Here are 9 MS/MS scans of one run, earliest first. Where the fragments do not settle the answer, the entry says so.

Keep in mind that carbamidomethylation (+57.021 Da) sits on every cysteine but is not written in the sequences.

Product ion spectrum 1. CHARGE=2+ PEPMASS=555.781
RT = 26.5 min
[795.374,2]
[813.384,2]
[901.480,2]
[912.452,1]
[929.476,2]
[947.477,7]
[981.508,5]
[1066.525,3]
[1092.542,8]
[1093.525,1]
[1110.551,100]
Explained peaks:
| m/z | ion |
|---|---|
| 813.38 | b7-NH3 |
| 901.48 | a8 |
| 912.45 | b8-NH3 |
| 929.48 | b8 |
| 981.51 | y8 |
| 1110.55 | prec |
Peptide: EGRRETTVY, 0.90

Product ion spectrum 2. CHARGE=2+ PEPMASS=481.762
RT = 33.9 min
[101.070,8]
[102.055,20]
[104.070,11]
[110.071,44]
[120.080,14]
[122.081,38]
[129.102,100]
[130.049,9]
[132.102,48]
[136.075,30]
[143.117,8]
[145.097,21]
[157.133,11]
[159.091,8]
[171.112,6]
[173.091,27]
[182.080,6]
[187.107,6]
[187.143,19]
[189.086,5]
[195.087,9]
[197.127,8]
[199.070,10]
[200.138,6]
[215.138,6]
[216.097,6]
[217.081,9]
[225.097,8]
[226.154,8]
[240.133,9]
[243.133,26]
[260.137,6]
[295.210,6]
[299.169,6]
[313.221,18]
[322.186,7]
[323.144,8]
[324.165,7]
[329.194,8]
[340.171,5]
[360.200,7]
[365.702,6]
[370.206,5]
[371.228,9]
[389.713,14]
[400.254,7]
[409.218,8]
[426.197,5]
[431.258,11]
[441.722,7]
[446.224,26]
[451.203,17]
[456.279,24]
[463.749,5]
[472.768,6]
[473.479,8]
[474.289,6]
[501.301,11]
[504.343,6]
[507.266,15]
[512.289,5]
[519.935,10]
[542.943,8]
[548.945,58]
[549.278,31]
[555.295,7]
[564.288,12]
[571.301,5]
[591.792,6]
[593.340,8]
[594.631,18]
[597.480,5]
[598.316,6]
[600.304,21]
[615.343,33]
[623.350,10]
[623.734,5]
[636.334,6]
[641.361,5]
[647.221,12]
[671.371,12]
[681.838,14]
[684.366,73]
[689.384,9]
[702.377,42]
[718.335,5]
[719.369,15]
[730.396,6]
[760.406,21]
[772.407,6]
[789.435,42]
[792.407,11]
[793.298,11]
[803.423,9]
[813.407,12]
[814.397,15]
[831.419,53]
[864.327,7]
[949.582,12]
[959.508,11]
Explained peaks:
| m/z | ion |
|---|---|
| 102.06 | imm(E) |
| 132.10 | y1 |
| 200.14 | b2 |
| 243.13 | y2-H2O |
| 295.21 | b3-H2O |
| 299.17 | b6-H2O²⁺ |
| 313.22 | b3 |
| 400.25 | b4 |
| 501.30 | b5 |
| 598.32 | b6-NH3 |
| 615.34 | b6 |
| 684.37 | b7-H2O |
| 702.38 | b7 |
| 803.42 | a8 |
| 813.41 | b8-H2O |
| 814.40 | b8-NH3 |
| 831.42 | b8 |
Peptide: KAISTNSEL, 0.99

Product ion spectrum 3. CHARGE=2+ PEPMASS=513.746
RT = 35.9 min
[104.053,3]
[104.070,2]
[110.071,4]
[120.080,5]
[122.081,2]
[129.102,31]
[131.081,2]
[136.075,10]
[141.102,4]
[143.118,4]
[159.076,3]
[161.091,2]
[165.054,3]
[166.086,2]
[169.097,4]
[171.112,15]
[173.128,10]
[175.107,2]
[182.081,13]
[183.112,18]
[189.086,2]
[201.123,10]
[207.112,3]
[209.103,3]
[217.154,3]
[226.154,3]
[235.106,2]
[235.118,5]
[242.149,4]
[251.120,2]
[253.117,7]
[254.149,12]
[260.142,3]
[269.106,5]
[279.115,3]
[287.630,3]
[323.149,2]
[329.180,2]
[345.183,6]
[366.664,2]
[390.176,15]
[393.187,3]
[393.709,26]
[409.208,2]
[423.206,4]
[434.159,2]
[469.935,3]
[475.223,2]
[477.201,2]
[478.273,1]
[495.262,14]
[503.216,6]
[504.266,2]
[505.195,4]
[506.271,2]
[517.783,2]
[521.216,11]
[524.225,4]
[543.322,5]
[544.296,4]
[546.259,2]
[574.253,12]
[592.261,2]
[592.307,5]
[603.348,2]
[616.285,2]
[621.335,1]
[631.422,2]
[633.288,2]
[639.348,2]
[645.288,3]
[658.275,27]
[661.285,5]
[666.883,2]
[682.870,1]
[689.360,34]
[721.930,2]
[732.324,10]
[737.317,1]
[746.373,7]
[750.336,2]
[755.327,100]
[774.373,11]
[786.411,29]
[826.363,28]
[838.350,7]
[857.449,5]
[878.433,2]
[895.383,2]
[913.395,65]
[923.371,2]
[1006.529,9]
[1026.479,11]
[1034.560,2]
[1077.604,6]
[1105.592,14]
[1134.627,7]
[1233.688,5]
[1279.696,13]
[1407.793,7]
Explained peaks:
| m/z | ion |
|---|---|
| 104.05 | imm(M) |
| 110.07 | imm(H) |
| 131.08 | internal SA-CO |
| 136.08 | imm(Y) |
| 141.10 | internal AP-CO |
| 159.08 | internal SA |
| 169.10 | internal AP |
| 173.13 | a2 |
| 182.08 | y1 |
| 183.11 | b2-H2O |
| 201.12 | b2 |
| 209.10 | internal HA |
| 235.11 | y2-H2O |
| 235.12 | internal PH |
| 253.12 | y2 |
| 254.15 | b3-H2O |
| 269.11 | internal HM |
| 390.18 | y3 |
| 393.19 | internal SAPH |
| 423.21 | b8²⁺ |
| 477.20 | internal HMHA |
| 478.27 | a5 |
| 503.22 | internal PHMH |
| 506.27 | b5 |
| 521.22 | y4 |
| 574.25 | internal PHMHA |
| 658.28 | y5 |
| 746.37 | a7 |
| 755.33 | y6 |
| 774.37 | b7 |
| 826.36 | y7 |
| 895.38 | y8-H2O |
| 913.40 | y8 |
| 1026.48 | prec |
Peptide: ISAPHMHAY, 0.99
Another precursor seems to contribute: VAAPPPKNSF (2+), giving y1 166.09, b2 171.11, b3 242.15, y5 592.31, y6 689.36, y7 786.41, y8 857.45

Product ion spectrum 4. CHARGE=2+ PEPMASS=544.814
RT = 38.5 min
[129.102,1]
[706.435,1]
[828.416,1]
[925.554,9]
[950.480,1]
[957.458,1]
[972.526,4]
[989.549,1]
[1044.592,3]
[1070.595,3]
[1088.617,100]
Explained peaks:
| m/z | ion |
|---|---|
| 706.44 | b6-NH3 |
| 972.53 | y8-NH3 |
| 989.55 | y8 |
| 1088.62 | prec |
Peptide: VPRIRTPSY, 0.60

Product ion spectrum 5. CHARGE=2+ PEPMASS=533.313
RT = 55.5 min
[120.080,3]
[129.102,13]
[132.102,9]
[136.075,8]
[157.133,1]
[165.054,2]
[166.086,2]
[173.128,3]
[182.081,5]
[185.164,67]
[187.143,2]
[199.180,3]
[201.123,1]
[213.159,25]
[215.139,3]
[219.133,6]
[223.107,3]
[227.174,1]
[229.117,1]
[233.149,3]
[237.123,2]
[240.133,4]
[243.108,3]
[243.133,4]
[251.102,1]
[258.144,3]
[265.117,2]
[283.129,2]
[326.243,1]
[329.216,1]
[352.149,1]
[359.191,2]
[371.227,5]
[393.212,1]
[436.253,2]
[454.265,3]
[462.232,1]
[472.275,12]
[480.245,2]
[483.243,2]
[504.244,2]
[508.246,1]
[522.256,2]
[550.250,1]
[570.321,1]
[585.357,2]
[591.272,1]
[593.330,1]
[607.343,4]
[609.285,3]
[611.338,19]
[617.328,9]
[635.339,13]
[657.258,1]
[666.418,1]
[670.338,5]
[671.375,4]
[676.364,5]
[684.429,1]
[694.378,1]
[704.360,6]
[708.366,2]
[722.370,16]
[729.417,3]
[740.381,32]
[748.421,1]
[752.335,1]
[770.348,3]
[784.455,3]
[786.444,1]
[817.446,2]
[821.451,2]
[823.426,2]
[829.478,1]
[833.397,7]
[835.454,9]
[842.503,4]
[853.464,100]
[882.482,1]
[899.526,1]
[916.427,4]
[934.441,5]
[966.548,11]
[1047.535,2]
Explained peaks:
| m/z | ion |
|---|---|
| 132.10 | y1 |
| 136.08 | imm(Y) |
| 185.16 | a2 |
| 199.18 | internal II-CO |
| 201.12 | y2-H2O |
| 213.16 | b2 |
| 215.14 | internal IE-CO |
| 219.13 | y2 |
| 223.11 | internal YS-CO |
| 227.17 | internal II |
| 237.12 | internal TY-CO |
| 240.13 | internal EK-H2O |
| 243.13 | internal IE |
| 251.10 | internal YS |
| 258.14 | internal EK |
| 265.12 | internal TY |
| 326.24 | b3 |
| 352.15 | internal TYS |
| 359.19 | internal EKT |
| 371.23 | internal IEK |
| 393.21 | internal KTY |
| 472.28 | internal IEKT |
| 480.25 | internal KTYS |
| 483.24 | y4 |
| 522.26 | internal EKTY |
| 593.33 | y5-H2O |
| 611.34 | y5 |
| 666.42 | b6-H2O |
| 684.43 | b6 |
| 722.37 | y6-H2O |
| 740.38 | y6 |
| 829.48 | b7-H2O |
| 835.45 | y7-H2O |
| 853.46 | y7 |
| 966.55 | y8 |
Peptide: VIIEKTYSL, 0.99

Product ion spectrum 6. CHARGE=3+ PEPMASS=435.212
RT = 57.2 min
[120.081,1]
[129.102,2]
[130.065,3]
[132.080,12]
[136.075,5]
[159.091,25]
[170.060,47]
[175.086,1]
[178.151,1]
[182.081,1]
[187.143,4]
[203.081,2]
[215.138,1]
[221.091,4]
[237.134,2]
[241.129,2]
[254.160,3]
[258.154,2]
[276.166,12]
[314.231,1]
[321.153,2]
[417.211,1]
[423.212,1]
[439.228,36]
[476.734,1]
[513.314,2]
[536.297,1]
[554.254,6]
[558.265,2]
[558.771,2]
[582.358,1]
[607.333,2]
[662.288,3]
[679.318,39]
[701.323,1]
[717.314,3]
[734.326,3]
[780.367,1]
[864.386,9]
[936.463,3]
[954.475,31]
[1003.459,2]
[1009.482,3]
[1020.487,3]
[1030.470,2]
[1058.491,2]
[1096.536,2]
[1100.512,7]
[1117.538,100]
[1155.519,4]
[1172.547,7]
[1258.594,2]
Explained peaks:
| m/z | ion |
|---|---|
| 120.08 | imm(F) |
| 136.08 | imm(Y) |
| 159.09 | imm(W) |
| 182.08 | y1 |
| 254.16 | internal PR |
| 258.15 | internal TR |
| 321.15 | y2-NH3 |
| 423.21 | b3-NH3 |
| 439.23 | y3 |
| 554.25 | y4 |
| 679.32 | internal PRFYD |
| 717.31 | y5 |
| 780.37 | internal PRFYDT |
| 864.39 | y6 |
| 1003.46 | y7-NH3 |
| 1020.49 | y7 |
| 1100.51 | y8-NH3 |
| 1117.54 | y8 |
Peptide: WPRFYDTRY, 0.99

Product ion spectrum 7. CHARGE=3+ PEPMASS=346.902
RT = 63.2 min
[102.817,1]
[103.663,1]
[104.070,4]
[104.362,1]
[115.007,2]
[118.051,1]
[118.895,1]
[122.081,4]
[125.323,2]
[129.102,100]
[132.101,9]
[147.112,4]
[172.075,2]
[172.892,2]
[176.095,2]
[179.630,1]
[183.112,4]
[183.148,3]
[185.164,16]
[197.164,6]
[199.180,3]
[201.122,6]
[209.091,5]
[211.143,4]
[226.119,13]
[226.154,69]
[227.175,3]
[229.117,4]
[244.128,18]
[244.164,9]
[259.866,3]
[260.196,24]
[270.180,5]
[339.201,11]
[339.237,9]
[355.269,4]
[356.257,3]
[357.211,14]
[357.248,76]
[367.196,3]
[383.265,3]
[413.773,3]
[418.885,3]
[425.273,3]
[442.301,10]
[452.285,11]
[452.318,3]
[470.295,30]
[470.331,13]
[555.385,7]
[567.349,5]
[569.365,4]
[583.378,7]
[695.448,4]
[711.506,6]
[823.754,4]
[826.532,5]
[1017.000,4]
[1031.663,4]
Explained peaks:
| m/z | ion |
|---|---|
| 132.10 | y1 |
| 185.16 | a2 |
| 260.20 | y2 |
| 339.24 | y3-H2O |
| 355.27 | internal KLL |
| 356.26 | y6²⁺ |
| 357.21 | internal LDK |
| 357.25 | y3 |
| 413.77 | y7²⁺ |
| 452.32 | y4-H2O |
| 470.30 | internal LDKL |
| 470.33 | y4 |
| 569.37 | b5 |
| 711.51 | y6 |
| 826.53 | y7 |
Peptide: VLDKLLPKL, 0.98

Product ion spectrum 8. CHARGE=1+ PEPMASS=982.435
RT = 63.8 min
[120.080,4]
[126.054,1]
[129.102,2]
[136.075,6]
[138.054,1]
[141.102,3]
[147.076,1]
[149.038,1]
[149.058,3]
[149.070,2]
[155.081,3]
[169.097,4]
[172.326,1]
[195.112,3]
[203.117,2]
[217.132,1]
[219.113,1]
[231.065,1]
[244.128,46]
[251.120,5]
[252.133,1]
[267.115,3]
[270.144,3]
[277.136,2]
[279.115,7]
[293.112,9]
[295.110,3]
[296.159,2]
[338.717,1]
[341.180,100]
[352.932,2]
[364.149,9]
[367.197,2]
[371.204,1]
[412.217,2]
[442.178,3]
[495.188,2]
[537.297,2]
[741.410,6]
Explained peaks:
| m/z | ion |
|---|---|
| 120.08 | imm(F) |
| 136.08 | imm(Y) |
| 141.10 | internal AP-CO |
| 147.08 | y2 |
| 155.08 | internal PG |
| 169.10 | internal AP |
| 195.11 | internal PP |
| 244.13 | y3 |
| 251.12 | a2 |
| 252.13 | internal PPG |
| 267.12 | internal MY-CO |
| 279.12 | b2 |
| 293.11 | internal YE |
| 295.11 | internal MY |
| 341.18 | y4 |
| 364.15 | internal YEA |
| 412.22 | y5 |
| 442.18 | b3 |
| 495.19 | internal MYEA |
Peptide: FMYEAPPGA, 0.99

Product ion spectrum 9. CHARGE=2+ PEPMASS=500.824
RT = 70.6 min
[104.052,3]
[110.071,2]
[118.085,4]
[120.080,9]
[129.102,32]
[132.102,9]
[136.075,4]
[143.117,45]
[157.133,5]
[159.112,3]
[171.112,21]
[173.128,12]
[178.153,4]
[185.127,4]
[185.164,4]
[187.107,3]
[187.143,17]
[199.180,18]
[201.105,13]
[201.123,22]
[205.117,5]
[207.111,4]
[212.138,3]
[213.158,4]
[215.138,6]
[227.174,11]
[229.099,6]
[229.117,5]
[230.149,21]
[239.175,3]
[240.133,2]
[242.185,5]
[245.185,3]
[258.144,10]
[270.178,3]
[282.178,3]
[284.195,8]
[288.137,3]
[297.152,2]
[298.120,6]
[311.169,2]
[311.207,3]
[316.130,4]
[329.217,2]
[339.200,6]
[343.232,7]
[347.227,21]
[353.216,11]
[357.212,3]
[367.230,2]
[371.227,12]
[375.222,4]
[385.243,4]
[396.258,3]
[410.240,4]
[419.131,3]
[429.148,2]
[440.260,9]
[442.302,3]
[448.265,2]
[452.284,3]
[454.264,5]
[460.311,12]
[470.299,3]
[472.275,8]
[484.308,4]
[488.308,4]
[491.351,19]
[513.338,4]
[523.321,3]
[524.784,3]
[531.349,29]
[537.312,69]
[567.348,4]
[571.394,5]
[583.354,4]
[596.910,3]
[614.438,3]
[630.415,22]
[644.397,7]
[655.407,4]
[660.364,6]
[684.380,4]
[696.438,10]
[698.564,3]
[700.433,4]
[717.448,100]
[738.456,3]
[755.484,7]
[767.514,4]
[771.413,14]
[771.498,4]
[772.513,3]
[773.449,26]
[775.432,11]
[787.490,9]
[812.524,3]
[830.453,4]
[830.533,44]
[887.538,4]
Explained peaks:
| m/z | ion |
|---|---|
| 118.09 | y1 |
| 143.12 | a2 |
| 171.11 | b2 |
| 240.13 | internal SVA-H2O |
| 258.14 | internal SVA |
| 284.20 | b3 |
| 329.22 | y3-H2O |
| 343.23 | a4 |
| 347.23 | y3 |
| 353.22 | b4-H2O |
| 371.23 | b4 |
| 385.24 | internal VALT |
| 442.30 | y4-H2O |
| 452.28 | b5-H2O |
| 460.31 | y4 |
| 470.30 | b5 |
| 513.34 | y5-H2O |
| 523.32 | b6-H2O |
| 531.35 | y5 |
| 630.42 | y6 |
| 717.45 | y7 |
| 812.52 | y8-H2O |
| 830.53 | y8 |
Peptide: GLISVALTKV, 0.99

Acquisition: The study looks for mycobacterial peptides presented by HLA molecules on THP-1 macrophages infected with BCG, to find new tuberculosis vaccine antigens. HLA class I (W6/32) peptides were eluted from infected cells under several conditions (live or heat-killed BCG, with or without IFN-gamma plus anti-IL10, harvested at 1 or 7 days). Each sample was split into two HPLC fraction pools. The analysis was done without digesting the sample with a protease. Instrument: Orbitrap Fusion Lumos.